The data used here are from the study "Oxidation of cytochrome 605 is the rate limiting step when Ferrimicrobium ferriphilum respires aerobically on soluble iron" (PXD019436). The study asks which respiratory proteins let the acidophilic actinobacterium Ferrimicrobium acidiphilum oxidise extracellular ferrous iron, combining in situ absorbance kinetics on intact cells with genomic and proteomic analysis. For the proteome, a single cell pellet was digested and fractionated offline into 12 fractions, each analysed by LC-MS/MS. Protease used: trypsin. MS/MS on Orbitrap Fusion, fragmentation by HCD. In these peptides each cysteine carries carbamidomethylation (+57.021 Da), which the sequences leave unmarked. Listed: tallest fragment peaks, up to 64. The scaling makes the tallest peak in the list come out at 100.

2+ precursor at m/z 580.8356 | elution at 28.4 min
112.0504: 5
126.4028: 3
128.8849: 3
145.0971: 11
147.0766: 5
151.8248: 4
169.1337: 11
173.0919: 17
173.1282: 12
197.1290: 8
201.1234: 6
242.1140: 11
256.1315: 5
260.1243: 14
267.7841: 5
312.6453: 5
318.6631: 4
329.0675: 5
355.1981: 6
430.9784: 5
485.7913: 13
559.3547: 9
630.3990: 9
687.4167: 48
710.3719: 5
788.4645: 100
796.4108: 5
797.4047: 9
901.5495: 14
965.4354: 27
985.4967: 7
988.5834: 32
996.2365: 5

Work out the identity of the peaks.
788.4645 (y8), 687.4167 (y7), 988.5834 (y10), 173.0919 (b2), 901.5495 (y9), 260.1243 (b3), 485.7913 (y10-H2O++), 173.1282 (SI-CO internal), 145.0971 (a2), 242.1140 (b3-H2O), 559.3547 (y5), 630.3990 (y6), 355.1981 (b4-H2O), 201.1234 (SI internal)

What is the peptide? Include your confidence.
{"TASITGASLALR": "confident"}

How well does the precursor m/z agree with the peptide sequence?
Error +0.5 ppm vs. calculated m/z 580.8353.

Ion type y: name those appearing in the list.
y5, y6, y7, y8, y9 and y10.